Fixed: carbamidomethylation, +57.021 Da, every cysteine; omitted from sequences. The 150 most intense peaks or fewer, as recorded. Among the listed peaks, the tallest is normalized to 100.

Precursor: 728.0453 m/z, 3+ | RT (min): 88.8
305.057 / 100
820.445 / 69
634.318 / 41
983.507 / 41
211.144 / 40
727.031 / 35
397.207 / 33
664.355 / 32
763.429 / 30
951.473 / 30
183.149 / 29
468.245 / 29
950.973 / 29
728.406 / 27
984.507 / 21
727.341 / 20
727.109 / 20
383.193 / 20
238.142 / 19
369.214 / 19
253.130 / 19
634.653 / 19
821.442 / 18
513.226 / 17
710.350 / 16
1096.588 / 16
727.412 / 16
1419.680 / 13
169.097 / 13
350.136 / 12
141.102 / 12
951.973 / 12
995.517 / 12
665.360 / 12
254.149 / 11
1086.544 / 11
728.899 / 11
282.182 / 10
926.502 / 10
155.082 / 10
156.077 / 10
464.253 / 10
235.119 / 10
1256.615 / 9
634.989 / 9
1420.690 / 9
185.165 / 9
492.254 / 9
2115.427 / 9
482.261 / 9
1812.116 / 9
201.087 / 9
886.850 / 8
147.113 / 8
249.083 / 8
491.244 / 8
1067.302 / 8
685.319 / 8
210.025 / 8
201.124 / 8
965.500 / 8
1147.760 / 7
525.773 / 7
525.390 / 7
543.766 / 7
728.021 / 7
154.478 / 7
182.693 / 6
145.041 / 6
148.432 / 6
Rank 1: LPAPGVEVYCLYGVGRPTPH
Conf.: confident, 99%
Chemical formula: C100H152N26O27S; Intensity explained: 55%; Protein: Phosphatidylcholine-sterol acyltransferase (Lcat, P16301); Protein's organism: Mus musculus; Peptide ends: one end was not made by the enzyme; Order taken from the database: L1-P2, P4-E7, V14-T18
Labelled peaks:
m/z 156.077: y1
m/z 253.130: y2
m/z 820.445: y8
m/z 983.507: y9
m/z 492.254: y9^2
m/z 1096.588: y10
m/z 1256.615: y11
m/z 710.350: y12^2
m/z 950.973: y17^2
m/z 634.318: y17^3
m/z 211.144: b2
m/z 282.182: b3
m/z 664.355: b7
m/z 763.429: b8
m/z 926.502: b9
m/z 1086.544: b10
m/z 1419.680: b13
m/z 965.500: b18^2
m/z 235.119: y2-H2O
m/z 183.149: a2
m/z 141.102: internal-PA-CO
m/z 155.082: internal-PG
m/z 169.097: internal-PA
m/z 254.149: internal-PGV
m/z 383.193: internal-PGVE
m/z 482.261: internal-PGVEV
m/z 634.653: y17^3 M+1
m/z 634.989: y17^3 M+2
m/z 665.360: b7 M+1
m/z 821.442: y8 M+1
m/z 951.473: y17^2 M+1
m/z 951.973: y17^2 M+2
m/z 984.507: y9 M+1
m/z 1420.690: b13 M+1

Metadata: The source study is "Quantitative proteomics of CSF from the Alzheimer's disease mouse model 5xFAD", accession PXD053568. Sample origin: Mus musculus. Conditions of this sample: material: cerebrospinal fluid. Proteolysis was carried out with trypsin. For these measurements the instrument was Q Exactive HF and fragmentation was done by HCD.